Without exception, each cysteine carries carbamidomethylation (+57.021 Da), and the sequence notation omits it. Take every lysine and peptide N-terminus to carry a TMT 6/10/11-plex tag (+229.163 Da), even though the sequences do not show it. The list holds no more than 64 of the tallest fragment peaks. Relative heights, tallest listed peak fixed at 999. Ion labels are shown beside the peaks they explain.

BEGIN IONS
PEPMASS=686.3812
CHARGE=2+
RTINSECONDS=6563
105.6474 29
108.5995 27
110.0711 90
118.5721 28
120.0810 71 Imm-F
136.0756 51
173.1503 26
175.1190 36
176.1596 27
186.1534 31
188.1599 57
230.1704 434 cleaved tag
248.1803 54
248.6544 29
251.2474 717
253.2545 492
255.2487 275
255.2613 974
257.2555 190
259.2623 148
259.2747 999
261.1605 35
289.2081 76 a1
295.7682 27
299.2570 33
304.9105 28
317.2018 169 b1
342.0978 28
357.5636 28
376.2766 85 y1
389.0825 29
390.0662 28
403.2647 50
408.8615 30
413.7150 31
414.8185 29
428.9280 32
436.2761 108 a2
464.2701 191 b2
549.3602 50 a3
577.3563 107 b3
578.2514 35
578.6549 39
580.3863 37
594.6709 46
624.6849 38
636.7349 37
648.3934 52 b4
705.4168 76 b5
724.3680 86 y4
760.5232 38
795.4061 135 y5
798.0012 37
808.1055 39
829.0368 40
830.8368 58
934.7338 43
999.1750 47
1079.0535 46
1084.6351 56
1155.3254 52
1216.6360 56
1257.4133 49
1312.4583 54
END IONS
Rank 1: SFIAGMCK (98%)
Mods: only the fixed ones
Molecular formula: C55[13C]8H104N12[15N]2O15S2
Calculated monoisotopic mass: 1370.7456 Da
Precursor error: +1.6 ppm
Matched intensity: 23%
Cleavages seen: 6 of 7
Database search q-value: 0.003
Protein: N-acetyl-D-glucosamine kinase (MGAL_10B071973, A0A8B6CSN9)
Location: 213-220
Organism: Mytilus galloprovincialis
Observed mass: 1370.748 Da
Order not shown by the fragments: M6-C7

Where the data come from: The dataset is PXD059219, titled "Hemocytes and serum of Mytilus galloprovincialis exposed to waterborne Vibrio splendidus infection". Sample: Mytilus galloprovincialis. Sample details: run type: fraction series; material: hemocytes; tmt mix: 5 control and 5 Vibrio splendidus infected pools; fraction: high pH fraction 8. The protease used was trypsin. Instrument | LTQ Orbitrap Elite.